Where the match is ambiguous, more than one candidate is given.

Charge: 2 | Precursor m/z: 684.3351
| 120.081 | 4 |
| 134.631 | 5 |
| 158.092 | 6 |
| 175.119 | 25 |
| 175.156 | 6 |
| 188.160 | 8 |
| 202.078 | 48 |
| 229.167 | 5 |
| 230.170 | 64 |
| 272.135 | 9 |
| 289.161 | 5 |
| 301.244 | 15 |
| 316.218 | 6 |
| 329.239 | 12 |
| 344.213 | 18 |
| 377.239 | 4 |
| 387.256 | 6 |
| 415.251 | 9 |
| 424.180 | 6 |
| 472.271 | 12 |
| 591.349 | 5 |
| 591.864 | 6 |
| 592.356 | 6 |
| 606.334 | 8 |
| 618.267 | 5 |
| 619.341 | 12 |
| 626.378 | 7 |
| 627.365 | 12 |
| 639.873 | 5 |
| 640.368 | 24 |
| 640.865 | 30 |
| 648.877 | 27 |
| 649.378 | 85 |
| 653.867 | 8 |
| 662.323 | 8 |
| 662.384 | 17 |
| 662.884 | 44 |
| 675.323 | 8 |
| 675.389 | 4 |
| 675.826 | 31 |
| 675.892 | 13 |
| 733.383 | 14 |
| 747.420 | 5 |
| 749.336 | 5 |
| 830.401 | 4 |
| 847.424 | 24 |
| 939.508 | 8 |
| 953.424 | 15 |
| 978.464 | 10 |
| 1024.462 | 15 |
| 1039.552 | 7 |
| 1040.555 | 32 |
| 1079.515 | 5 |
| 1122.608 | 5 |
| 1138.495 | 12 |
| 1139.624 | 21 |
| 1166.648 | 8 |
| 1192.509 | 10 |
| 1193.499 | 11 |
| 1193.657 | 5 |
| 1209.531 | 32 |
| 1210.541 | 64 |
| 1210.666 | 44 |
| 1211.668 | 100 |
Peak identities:
m/z 175.119: y1 +R
m/z 289.161: y2 +N
m/z 749.336: y6
m/z 953.424: y8 +GF
m/z 1024.462: y9 +A
m/z 344.213: b1 +[+229.1629]-N
m/z 415.251: b2 +A
m/z 472.271: b3 +G
m/z 619.341: b4 +F
m/z 733.383: b5 +N
m/z 847.424: b6 +N
m/z 978.464: b7 +M
m/z 1079.515: b8 +T
m/z 158.092: y1-NH3
m/z 272.135: y2-NH3
m/z 618.267: y5-NH3
m/z 830.401: b6-NH3
m/z 316.218: a1
m/z 387.256: a2
m/z 591.349: a4
m/z 675.826: p-NH3^2
m/z 120.081: F immonium
m/z 230.170: tag ion
Best candidate: [+229.1629]-NAGFNNMTNR 99%
Precursor error: -4.3 ppm
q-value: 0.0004
Neutral mass: 1366.656 Da
Order not shown by the fragments: none

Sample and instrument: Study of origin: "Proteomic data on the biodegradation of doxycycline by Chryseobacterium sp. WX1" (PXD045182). Sample: Chryseobacterium sp. P567. Experimental condition: strain: WX1; material: cells; time: 24 h; medium: doxycycline degradation medium. The proteins had been digested by trypsin. The instrument in this experiment was Orbitrap Exploris 480; ions were fragmented by HCD.